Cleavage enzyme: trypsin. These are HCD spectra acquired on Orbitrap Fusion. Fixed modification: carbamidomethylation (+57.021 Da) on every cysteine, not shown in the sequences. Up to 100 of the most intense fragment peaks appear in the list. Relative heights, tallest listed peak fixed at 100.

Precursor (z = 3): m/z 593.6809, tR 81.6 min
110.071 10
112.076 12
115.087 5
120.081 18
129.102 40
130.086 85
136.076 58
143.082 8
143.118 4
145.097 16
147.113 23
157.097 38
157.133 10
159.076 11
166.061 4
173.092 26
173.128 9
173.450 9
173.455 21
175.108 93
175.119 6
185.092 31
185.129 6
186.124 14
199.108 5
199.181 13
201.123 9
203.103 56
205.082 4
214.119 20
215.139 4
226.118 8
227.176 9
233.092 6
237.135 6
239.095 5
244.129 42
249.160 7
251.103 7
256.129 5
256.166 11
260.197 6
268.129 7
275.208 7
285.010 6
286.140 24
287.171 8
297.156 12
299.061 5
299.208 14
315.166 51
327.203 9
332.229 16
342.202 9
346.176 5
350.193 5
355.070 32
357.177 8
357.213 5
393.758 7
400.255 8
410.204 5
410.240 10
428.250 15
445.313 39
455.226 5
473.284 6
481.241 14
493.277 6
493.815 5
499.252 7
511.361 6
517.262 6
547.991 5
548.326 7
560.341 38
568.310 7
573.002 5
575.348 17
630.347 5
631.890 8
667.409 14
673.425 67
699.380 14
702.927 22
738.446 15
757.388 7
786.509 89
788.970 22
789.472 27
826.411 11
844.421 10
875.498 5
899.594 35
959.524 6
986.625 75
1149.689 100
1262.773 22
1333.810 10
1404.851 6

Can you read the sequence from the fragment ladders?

With m/z 593.6809 and charge 3+, the precursor has a neutral mass of 1778.021 Da.

y ladder from the C-terminus, baseline water + proton = 19.018:
y1 147.113: +128.095 = K
y2 275.208: +128.095 = K
y3 332.229: +57.021 = G
y4 445.313: +113.084 = L/I
y5 560.341: +115.028 = D
y6 673.425: +113.084 = L/I
y7 786.509: +113.084 = L/I
y8 899.594: +113.085 = L/I
y9 986.625: +87.031 = S
y10 1149.689: +163.064 = Y
y11 1262.773: +113.084 = L/I
y12 1333.810: +71.037 = A
y13 1404.851: +71.041 = A
How far from the last y ion to MH+? 374.18 = residues left unassigned

Beginning at a proton (1.007), read the b ions from the N-terminus:
b2 203.103: +202.096 = a gap that fits A + M, or T + T (order open)
b? 517.262: +314.159 = a gap that fits K + W (order open)
b? 630.347: +113.085 = L/I

Across the two ladders, b 203.103 to the complement of y 1404.851: 172.08 = a gap that fits A + T (order open)

Combined: {202.096}{172.08}AALYSLLLDLGKK. These steps give only the mass of each gap. Mass does not tell L from I, so L stands for either.

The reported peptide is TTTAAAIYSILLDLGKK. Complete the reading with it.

202.096 = TT (calculated 202.095)
172.08 = TA (calculated 172.085)
The peptide's calculated mass is 1778.019 Da.

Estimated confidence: 99%
Annotation:
147.113: y1
275.208: y2
332.229: y3
445.313: y4
560.341: y5
673.425: y6
786.509: y7
393.758: y7++
899.594: y8
986.625: y9
493.815: y9++
1149.689: y10
575.348: y10++
1262.773: y11
631.890: y11++
1333.810: y12
667.409: y12++
1404.851: y13
702.927: y13++
738.446: y14++
788.970: y15++
203.103: b2
517.262: b6
630.347: b7
129.102: y1-H2O
130.086: y1-NH3
185.092: b2-H2O
286.140: b3-H2O
357.177: b4-H2O
499.252: b6-H2O
175.108: a2
115.087: int(AA-CO)
143.082: int(AA)
145.097: int(TA-CO)
157.133: int(AI-CO)
173.092: int(TA)
173.128: int(SI-CO)
185.129: int(AI)
186.124: int(GK)
199.181: int(IL-CO)
201.123: int(SI)
214.119: int(AAA)
226.118: int(TAA-H2O)
227.176: int(IL)
233.092: int(YS-H2O)
244.129: int(TAA)
251.103: int(YS)
256.166: int(AAI)
299.208: int(LGK)
315.166: int(TAAA)
327.203: int(AAAI)
342.202: int(LLD)
136.076: Imm-Y
789.472: y15++ isotope